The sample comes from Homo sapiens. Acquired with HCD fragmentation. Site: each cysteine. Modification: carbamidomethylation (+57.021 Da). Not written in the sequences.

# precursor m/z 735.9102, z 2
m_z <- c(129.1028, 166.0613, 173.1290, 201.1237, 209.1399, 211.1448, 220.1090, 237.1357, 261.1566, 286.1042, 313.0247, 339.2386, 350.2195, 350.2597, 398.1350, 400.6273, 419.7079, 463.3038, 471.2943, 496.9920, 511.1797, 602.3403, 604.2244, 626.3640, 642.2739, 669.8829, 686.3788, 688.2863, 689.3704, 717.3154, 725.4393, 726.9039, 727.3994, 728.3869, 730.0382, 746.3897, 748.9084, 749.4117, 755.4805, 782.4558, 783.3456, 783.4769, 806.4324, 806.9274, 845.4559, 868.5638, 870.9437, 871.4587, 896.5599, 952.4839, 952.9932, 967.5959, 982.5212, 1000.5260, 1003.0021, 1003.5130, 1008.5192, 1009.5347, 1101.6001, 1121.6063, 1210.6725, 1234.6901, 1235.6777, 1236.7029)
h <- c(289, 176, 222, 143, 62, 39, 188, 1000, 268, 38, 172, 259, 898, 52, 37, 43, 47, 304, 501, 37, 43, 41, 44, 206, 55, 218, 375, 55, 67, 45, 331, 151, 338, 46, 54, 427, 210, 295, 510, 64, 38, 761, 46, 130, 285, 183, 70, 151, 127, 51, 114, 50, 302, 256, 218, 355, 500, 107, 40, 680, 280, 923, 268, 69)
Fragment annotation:
  261.1566 y2 +KN
  471.2943 y4 +PL
  602.3403 y5 +M
  689.3704 y6 +S
  746.3897 y7 +G
  845.4559 y8 +V
  1008.5192 y9 +Y
  1121.6063 y10 +L
  1234.6901 y11 +I
  686.3788 y12^2 +H
  237.1357 b2 +VH
  350.2195 b3 +I
  463.3038 b4 +L
  626.3640 b5 +Y
  725.4393 b6 +V
  782.4558 b7 +G
  1000.5260 b9 +SM
  1210.6725 b11 +PL
  669.8829 b12^2 +K
  728.3869 y7-18
  982.5212 b9-18
  209.1399 a2
  726.9039 prec-18^2
  727.3994 prec-17^2
  211.1448 internal PL
  339.2386 internal PLK
Possible identities:
1. VHILYVGSMPLKN - near certain
Mods: none
Molecular formula: C68H111N17O17S
Monoisotopic mass: 1469.8065 Da
Mass error: -0.4 ppm
Matched intensity: 61%
Bonds covered: 11 of 12
Protein: Exosome complex component CSL4 (EXOSC1, Q9Y3B2)
Position in protein: 85-97
Organism: Homo sapiens
Observed mass: 1469.806 Da